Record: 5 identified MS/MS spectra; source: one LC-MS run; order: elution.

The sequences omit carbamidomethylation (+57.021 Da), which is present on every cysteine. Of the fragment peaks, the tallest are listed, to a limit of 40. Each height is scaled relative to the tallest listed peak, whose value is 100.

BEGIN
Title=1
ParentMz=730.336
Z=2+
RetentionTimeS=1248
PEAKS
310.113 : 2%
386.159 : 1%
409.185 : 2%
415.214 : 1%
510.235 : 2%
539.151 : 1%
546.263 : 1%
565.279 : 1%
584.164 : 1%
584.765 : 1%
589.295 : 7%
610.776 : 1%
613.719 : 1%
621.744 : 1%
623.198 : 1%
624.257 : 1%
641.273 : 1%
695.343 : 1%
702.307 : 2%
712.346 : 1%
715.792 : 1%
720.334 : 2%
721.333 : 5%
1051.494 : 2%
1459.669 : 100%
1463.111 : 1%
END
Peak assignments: 589.295: y7 | 720.334: y8 | 1051.494: y11 | 310.113: b3 | 409.185: b4 | 510.235: b5 | 641.273: b6 | 721.333: parent-H2O^2 | 1459.669: parent
Leading candidate: HGDVTMVMGPSGSGK
Assignment confidence: 90%

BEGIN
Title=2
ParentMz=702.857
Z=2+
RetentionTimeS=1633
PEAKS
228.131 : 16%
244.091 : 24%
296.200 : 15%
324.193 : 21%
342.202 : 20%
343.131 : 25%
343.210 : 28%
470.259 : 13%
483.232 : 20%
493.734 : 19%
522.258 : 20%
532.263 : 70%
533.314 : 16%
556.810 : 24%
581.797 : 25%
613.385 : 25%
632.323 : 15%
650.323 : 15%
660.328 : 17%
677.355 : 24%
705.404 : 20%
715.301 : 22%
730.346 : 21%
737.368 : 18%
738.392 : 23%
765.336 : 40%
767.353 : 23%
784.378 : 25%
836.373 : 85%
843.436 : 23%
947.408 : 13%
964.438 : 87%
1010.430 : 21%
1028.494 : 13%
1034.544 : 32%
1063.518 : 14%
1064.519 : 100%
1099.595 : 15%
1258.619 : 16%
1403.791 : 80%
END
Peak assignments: 522.258: y4 | 650.323: y5 | 765.336: y6 | 836.373: y7 | 964.438: y8 | 1063.518: y9 | 532.263: y9^2 | 581.797: y10^2 | 342.202: b3 | 1258.619: b11 | 947.408: y8-NH3 | 324.193: b3-H2O
Leading candidate: ELVVQADQM(+15.99)DLK
Assignment confidence: 99%

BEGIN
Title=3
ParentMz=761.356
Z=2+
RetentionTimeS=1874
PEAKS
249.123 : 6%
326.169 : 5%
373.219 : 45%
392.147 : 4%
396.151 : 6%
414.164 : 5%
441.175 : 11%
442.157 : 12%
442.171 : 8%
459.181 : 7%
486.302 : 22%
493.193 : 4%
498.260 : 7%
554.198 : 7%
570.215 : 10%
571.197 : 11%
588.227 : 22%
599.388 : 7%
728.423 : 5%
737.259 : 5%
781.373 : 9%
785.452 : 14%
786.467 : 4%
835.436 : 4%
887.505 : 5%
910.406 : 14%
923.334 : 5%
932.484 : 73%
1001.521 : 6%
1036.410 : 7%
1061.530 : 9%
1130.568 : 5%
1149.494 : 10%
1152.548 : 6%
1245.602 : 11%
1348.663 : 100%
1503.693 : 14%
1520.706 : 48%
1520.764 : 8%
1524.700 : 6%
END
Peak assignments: 373.219: y3 | 486.302: y4 | 599.388: y5 | 728.423: y6 | 785.452: y7 | 1001.521: y9 | 1130.568: y10 | 1245.602: y11 | 392.147: b3 | 737.259: b6 | 923.334: b8 | 1036.410: b9 | 1149.494: b10 | 249.123: a2
Leading candidate: FEDEDTGEIIPTR
Assignment confidence: 99%
Probable co-eluting peptide: EGSNAEPGDFVIER [z=2] - 459.181: b5 | 588.227: b6 | 835.436: y7 | 932.484: y8 | 1061.530: y9

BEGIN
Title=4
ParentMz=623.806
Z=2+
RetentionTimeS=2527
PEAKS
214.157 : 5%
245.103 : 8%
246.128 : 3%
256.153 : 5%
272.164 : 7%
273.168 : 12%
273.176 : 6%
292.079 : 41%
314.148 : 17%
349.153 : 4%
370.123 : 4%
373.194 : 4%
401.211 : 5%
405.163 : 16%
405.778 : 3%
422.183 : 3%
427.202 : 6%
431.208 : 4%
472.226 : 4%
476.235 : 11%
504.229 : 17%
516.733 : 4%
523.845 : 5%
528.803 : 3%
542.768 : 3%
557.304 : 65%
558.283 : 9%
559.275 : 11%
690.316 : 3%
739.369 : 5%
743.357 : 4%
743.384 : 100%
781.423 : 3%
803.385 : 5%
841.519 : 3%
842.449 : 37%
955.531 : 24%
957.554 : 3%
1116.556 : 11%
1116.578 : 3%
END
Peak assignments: 401.211: y3 | 557.304: y5 | 743.384: y6 | 842.449: y7 | 955.531: y8 | 558.283: y9^2 | 292.079: b2 | 405.163: b3 | 504.229: b4 | 690.316: b5 | 476.235: a4
Leading candidate: MCLVWGVEPR
Assignment confidence: 99%

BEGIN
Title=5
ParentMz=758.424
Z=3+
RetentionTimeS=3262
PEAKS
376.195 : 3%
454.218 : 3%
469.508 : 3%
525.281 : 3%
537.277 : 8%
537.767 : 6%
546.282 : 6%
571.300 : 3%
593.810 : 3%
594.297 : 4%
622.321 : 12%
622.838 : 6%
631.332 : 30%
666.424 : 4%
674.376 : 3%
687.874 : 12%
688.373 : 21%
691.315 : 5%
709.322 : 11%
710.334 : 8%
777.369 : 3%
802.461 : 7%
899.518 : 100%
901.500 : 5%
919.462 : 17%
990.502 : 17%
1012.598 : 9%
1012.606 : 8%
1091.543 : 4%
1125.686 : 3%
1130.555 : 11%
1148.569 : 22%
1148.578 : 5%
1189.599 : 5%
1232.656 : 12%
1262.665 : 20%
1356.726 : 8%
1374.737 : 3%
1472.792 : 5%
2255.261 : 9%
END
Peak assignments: 802.461: y8 | 899.518: y9 | 1012.606: y10 | 1125.686: y11 | 594.297: b7 | 709.322: b8 | 919.462: b10 | 990.502: b11 | 1091.543: b12 | 546.282: b12^2 | 1148.569: b13 | 631.332: b14^2 | 1374.737: b15 | 687.874: b15^2 | 691.315: b8-H2O | 537.277: b12-H2O^2 | 1130.555: b13-H2O | 622.321: b14-H2O^2 | 1356.726: b15-H2O
Leading candidate: GGHAGTLDPLATGILPIALGEATK
Assignment confidence: 90%

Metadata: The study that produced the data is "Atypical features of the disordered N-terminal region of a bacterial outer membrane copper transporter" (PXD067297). The sample under study is from Caulobacter vibrioides NA1000. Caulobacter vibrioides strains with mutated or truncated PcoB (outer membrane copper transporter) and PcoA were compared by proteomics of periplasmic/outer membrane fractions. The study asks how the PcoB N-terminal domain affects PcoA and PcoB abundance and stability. Experimental condition: strain: NA1000; medium: PYE. Peptides were produced with trypsin as the protease. Instrument for these spectra: timsTOF Pro.